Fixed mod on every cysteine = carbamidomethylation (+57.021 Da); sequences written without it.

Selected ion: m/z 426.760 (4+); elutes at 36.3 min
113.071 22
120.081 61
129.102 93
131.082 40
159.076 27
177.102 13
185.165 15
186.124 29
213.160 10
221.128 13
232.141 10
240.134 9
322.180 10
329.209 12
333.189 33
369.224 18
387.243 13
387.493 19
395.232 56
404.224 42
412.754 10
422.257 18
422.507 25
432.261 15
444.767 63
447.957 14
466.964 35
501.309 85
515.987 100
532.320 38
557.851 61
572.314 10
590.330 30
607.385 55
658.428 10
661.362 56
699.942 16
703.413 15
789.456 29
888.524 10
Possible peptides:
1) GTFGKVILVKEKATGR - confident
PTMs: none
Formula: C77H134N22O21
Backbone bonds with an ion: 13 of 15
Protein match: RAC-alpha serine/threonine-protein kinase (AKT1, P31749)
Position in protein: 159-174
Species: Homo sapiens
Order not fixed by the main ion series: G1-T2, G15-R16
Fragment ions: {"120.081": "imm. F", "131.082": "a2", "159.076": "b2", "185.165": "VI-CO internal", "186.124": "GK internal", "213.160": "VI internal", "221.128": "y6^3", "232.141": "y2", "322.180": "y6-H2O^2", "333.189": "y3", "387.243": "y14^4", "387.493": "y14^4 13C", "395.232": "y7^2", "404.224": "y4", "422.257": "prec-H2O^4", "422.507": "prec-NH3^4", "432.261": "FGKV internal", "444.767": "y8^2", "447.957": "y12^3", "466.964": "y13^3", "501.309": "y9^2", "515.987": "y14^3", "532.320": "y5", "557.851": "y10^2", "572.314": "b6-H2O", "590.330": "b6", "607.385": "y11^2", "661.362": "y6", "699.942": "y13^2", "703.413": "b7", "789.456": "y7", "888.524": "y8"}

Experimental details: The sample was taken from Homo sapiens. Peptides were generated by digestion with trypsin. Fragmentation technique: HCD.